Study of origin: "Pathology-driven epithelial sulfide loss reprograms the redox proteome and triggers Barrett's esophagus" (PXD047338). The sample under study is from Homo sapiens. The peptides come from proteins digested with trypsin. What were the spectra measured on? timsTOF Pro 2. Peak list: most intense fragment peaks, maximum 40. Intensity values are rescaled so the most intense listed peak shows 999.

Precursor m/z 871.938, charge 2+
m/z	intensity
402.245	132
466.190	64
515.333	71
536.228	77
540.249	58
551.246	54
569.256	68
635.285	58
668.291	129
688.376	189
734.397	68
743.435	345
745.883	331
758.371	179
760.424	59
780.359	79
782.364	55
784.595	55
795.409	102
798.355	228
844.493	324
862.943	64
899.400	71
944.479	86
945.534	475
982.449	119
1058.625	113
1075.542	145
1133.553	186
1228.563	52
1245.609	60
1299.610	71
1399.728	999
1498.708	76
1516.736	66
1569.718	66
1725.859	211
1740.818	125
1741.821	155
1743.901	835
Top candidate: (-17.03)-QIDSGSNLTTDLIVQR
Confidence in the match: 0.90
Next best: none in contention
PTMs: cyclisation to pyroglutamate on the N-terminus
Monoisotopic mass: 1741.8846 Da
Explained intensity: 32%
Bonds covered: 6 of 15
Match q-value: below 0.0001
Protein match: Ethanolamine-phosphate cytidylyltransferase (PCYT2, Q99447)
Protein's organism: Homo sapiens
Annotation:
- y3, 402.245
- y4, 515.333
- y6, 743.435
- y7, 844.493
- y8, 945.534
- y9, 1058.625
- b8, 798.355
- b9, 899.400
- b12, 1228.563
- b5-H2O, 466.190
- b8-H2O, 780.359
- b10-H2O, 982.449
- parent-H2O++, 862.943